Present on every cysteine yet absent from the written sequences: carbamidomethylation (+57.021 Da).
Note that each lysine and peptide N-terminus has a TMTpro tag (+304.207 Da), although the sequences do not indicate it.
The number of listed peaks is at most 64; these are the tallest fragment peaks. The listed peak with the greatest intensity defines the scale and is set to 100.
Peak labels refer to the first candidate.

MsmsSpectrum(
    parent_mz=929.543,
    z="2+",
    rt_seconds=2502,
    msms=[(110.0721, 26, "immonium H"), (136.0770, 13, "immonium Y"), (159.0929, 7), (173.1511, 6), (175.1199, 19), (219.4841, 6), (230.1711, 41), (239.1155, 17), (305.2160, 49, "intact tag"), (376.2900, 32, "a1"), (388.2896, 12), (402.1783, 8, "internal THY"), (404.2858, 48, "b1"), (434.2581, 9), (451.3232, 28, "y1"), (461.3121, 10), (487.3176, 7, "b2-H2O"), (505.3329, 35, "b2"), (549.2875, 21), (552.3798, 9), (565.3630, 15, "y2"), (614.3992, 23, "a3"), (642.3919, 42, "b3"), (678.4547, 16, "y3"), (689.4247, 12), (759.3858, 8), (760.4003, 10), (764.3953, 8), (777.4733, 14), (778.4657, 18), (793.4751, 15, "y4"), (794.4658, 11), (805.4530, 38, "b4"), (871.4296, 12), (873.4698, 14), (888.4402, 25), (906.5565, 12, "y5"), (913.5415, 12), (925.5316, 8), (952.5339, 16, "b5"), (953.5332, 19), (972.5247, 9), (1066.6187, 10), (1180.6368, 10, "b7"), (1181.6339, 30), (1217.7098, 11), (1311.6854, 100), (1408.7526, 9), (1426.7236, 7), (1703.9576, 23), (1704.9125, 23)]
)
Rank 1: VTHYFIDLNK 99%
Calculated mass: 1857.0646 Da
Explained intensity: 44%
Bond coverage: 9 of 9
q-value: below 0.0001
Source protein: Phytanoyl-CoA hydroxylase-interacting protein (Phyhip, Q8K0S0)
Position in protein: 34-43
Organism: Mus musculus
Observed mass: 1857.071 Da
Order not fixed by the main ion series: none

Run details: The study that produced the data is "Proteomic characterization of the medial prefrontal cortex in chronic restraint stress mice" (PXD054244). Sample: Mus musculus. Sample conditions: material: medial prefrontal cortex. Enzyme: trypsin. Instrument = Orbitrap Fusion Lumos.